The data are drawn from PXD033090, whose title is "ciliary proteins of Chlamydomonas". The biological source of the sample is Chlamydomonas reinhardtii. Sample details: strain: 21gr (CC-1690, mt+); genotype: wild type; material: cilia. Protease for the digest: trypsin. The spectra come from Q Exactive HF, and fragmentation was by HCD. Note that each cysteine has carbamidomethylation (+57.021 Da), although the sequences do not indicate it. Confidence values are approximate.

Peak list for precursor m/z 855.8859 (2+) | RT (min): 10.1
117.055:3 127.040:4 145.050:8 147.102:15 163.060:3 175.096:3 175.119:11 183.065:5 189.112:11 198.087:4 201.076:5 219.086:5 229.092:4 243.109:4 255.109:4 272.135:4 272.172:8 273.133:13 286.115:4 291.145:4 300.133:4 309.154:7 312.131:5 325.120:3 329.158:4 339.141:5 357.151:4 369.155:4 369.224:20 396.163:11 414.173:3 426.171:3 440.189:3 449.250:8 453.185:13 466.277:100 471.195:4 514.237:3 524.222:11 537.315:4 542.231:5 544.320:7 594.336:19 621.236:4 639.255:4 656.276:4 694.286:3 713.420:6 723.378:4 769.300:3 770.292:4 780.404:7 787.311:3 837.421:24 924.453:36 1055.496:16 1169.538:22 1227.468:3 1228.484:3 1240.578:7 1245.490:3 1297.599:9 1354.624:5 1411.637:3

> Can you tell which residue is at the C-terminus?
R, arginine.

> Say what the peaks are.
175.119 is y1 | 272.172 is y2 | 369.224 is y3 | 466.277 is y4 | 537.315 is y5 | 594.336 is y6 | 723.378 is y7 | 780.404 is y8 | 837.421 is y9 | 924.453 is y10 | 1055.496 is y11 | 1169.538 is y12 | 1240.578 is y13 | 1297.599 is y14 | 1354.624 is y15 | 1411.637 is y16 | 243.109 is b4 | 300.133 is b5 | 357.151 is b6 | 414.173 is b7 | 471.195 is b8 | 542.231 is b9 | 656.276 is b10 | 787.311 is b11 | 1245.490 is b17 | 449.250 is y4-NH3 | 339.141 is b6-H2O | 396.163 is b7-H2O | 453.185 is b8-H2O | 524.222 is b9-H2O | 639.255 is b10-NH3 | 769.300 is b11-H2O | 770.292 is b11-NH3 | 272.135 is a5 | 329.158 is a6 | 514.237 is a9 | 229.092 is int(GGGG)

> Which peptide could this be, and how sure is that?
{"AGGGGGGGANMSGGEGAPPPR": "almost certain, 99%"}

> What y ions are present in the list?
y1, y2, y3, y4, y5, y6, y7, y8, y9, y10, y11, y12, y13, y14, y15 and y16.

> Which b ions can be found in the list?
b4, b5, b6, b7, b8, b9, b10, b11 and b17.

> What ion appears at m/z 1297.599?
m/z 1297.599 is y14: the last 14 residues (GANMSGGEGAPPPR), charge 1+.

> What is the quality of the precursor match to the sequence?
m/z (calc) = 855.8843; error = +1.9 ppm.